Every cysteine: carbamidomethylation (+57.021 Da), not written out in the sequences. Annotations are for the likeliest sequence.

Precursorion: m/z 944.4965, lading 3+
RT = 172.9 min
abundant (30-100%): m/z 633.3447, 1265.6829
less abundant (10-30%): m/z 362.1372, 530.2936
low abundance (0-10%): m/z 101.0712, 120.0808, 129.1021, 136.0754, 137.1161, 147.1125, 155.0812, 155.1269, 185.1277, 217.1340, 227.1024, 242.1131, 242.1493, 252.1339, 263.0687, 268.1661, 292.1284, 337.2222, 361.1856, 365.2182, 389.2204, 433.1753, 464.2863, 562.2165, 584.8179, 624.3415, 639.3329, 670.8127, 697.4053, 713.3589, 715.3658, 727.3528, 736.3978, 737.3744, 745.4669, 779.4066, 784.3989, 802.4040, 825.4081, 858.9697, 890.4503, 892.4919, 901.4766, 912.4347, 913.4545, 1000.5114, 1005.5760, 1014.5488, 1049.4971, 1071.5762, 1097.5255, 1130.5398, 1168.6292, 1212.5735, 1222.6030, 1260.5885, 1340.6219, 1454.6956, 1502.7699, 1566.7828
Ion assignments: y1 at 147.1125, y5 at 530.2936, y7 at 715.3658, y8 at 802.4040, y9 at 901.4766, y10 at 1014.5488, y11 at 1071.5762, y12 at 1168.6292, y12^2 at 584.8179, y13 at 1265.6829, y13^2 at 633.3447, y19^2 at 1005.5760, b2 at 263.0687, b3 at 362.1372, b4 at 433.1753, b5 at 562.2165, b9 at 1049.4971, b11 at 1340.6219, b11^2 at 670.8127, b12^2 at 727.3528, b13 at 1566.7828, y1-18 at 129.1021, y8-18 at 784.3989, y13-18^2 at 624.3415, int. PG at 155.0812, int. EP at 227.1024, int. QL at 242.1493, int. PPG at 252.1339, int. PGI at 268.1661, int. YQ at 292.1284, int. LPPG at 365.2182, int. PYK at 389.2204, int. PPGIV at 464.2863, int. PYKVYQ at 779.4066, imm. Q at 101.0712, imm. Y at 136.0754
Ranked matches:
1. M[+15.9949]DVAEPYKVYQLLPPGIVSGQPGTQK: firm, 99%
Modifications: oxidation on M1
Chemical formula: C128H203N31O39S
Calculated mass: 2830.4575 Da
Precursor error: +3.6 ppm
Intensity explained: 78%
Taxon: Homo sapiens
Observed mass: 2830.468 Da
Order taken from the database: M1-D2, P6-Y7, K8-V9, Y10-Q11, G20-Q21, P22-Q25

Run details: The sample originates from Homo sapiens. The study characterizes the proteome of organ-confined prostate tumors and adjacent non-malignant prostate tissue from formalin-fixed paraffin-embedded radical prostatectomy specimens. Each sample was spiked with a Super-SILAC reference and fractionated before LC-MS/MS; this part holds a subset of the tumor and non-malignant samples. The sample: material: prostate tissue (FFPE radical prostatectomy); extract: whole cell protein extract, SAX fractionated; method: Super-SILAC spike-in reference, Q Exactive. Enzyme used for proteolysis: trypsin. Fragmentation was done with HCD.